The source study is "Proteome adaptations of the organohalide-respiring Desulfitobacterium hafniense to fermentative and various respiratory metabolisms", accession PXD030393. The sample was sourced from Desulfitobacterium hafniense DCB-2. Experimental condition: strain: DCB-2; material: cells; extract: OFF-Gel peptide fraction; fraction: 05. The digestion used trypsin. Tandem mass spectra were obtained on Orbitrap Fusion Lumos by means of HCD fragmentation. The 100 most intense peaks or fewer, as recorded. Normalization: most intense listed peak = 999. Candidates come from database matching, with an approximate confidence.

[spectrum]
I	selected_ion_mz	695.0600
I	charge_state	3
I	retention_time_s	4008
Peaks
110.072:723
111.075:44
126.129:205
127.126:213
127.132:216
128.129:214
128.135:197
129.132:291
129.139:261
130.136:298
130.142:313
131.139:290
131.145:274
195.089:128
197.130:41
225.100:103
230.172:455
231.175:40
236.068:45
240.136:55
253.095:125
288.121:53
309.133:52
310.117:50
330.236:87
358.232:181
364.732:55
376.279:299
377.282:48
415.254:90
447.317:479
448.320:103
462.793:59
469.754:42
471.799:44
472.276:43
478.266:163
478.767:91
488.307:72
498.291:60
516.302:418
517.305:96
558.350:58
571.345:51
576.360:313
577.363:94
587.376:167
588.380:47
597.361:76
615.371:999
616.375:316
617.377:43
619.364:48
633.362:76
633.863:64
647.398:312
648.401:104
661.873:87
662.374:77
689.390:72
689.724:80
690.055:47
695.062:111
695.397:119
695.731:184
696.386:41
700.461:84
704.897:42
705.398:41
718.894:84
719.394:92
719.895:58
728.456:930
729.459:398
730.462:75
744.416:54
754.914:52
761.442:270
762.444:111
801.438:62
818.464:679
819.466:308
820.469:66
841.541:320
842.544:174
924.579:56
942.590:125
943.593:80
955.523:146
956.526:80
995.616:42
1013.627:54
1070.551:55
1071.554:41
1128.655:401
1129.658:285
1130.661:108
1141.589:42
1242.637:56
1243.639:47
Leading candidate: (tmt)-QGTVIITADHGNAEAK(tmt) (99%)
Chemical formula: C84[13C]8H153N23[15N]2O29 | Mass error: +5.1 ppm | Bond coverage: 15 of 15 | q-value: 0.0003 | Protein match: 2,3-bisphosphoglycerate-independent phosphoglycerate mutase (gpmI, B8FXW0) | Protein positions: 433-448 | Taxon: Desulfitobacterium hafniense | Precursor neutral mass: 2082.158 Da | Residues the ladder does not order: none
Matched peaks:
mz,ion
110.072,imm H
111.075,imm H iso1
126.129,tag reporter
127.126,tag reporter
127.132,tag reporter
128.129,tag reporter
128.135,tag reporter
129.132,tag reporter
129.139,tag reporter
130.136,tag reporter
130.142,tag reporter
131.139,tag reporter
131.145,tag reporter
195.089,int(HG)
225.100,int(DH-28)
230.172,tag ion
231.175,tag ion iso1
253.095,int(DH)
288.121,int(TAD)
309.133,int(HGN)
310.117,int(DHG)
330.236,a1
358.232,b1
376.279,y1
377.282,y1 iso1
415.254,b2
447.317,y2
448.320,y2 iso1
469.754,y7-17^2
478.266,y7^2
478.767,y7^2 iso1
488.307,a3
498.291,b3-18
516.302,b3
517.305,b3 iso1
558.350,y3-18
576.360,y3
577.363,y3 iso1
587.376,a4
588.380,a4 iso1
597.361,b4-18
615.371,b4
616.375,b4 iso1
617.377,b4 iso2
633.362,b10^2
633.863,b10^2 iso1
647.398,y4
648.401,y4 iso1
661.873,b11^2
662.374,b11^2 iso1
689.390,parent-17^3
689.724,parent-17^3 iso1
690.055,parent-17^3 iso2
695.062,parent^3
695.397,parent^3 iso1
695.731,parent^3 iso2
700.461,a5
718.894,b12^2
719.394,b12^2 iso1
719.895,b12^2 iso2
728.456,b5
729.459,b5 iso1
730.462,b5 iso2
744.416,y5-17
761.442,y5
762.444,y5 iso1
801.438,y6-17
818.464,y6
819.466,y6 iso1
820.469,y6 iso2
841.541,b6
842.544,b6 iso1
924.579,b7-18
942.590,b7
943.593,b7 iso1
955.523,y7
956.526,y7 iso1
995.616,b8-18
1013.627,b8
1070.551,y8
1071.554,y8 iso1
1128.655,b9
1129.658,b9 iso1
1130.661,b9 iso2
1141.589,y9
1242.637,y10
1243.639,y10 iso1